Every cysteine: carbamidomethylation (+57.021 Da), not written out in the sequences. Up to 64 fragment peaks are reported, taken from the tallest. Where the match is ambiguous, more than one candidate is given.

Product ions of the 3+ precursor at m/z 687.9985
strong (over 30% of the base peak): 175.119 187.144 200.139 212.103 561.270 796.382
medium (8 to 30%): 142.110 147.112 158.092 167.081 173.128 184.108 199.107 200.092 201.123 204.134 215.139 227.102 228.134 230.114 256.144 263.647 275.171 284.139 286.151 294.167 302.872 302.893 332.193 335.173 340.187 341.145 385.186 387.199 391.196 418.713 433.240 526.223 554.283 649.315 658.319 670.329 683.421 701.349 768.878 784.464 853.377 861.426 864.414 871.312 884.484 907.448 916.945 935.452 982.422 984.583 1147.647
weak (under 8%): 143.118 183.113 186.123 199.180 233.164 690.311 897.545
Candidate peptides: {"(+26.02)-NAENAIEALKEYEPEMGK": 0.85, "anything else": 0.15}
PTMs: an acetaldehyde adduct on the N-terminus
Calculated mass: 2060.9725 Da
Bond coverage: 10 of 17
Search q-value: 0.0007
Precursor neutral mass: 2060.974 Da
Stretches of unproven order: N1-A2, N4-A5, I6-K10, P14-E15
Fragment annotation:
* 561.270 = y_5+
* 212.103 = b_2+
* 204.134 = y_2+
* 184.108 = a_2+
* 335.173 = y_3+
* 147.112 = y_1+
* 982.422 = y_8+
* 864.414 = b_15++
* 935.452 = b_9-NH3+
* 853.377 = y_7+
* 861.426 = y_15++
* 768.878 = y_13++
* 526.223 = b_5+
* 341.145 = b_3+
* 916.945 = y_16-H2O++
* 690.311 = y_6+
* 186.123 = y_2-H2O+

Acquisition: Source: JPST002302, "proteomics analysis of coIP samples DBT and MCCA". Sampled organism(s): Mus musculus. Digest: trypsin. Run on Q Exactive, fragmented with HCD.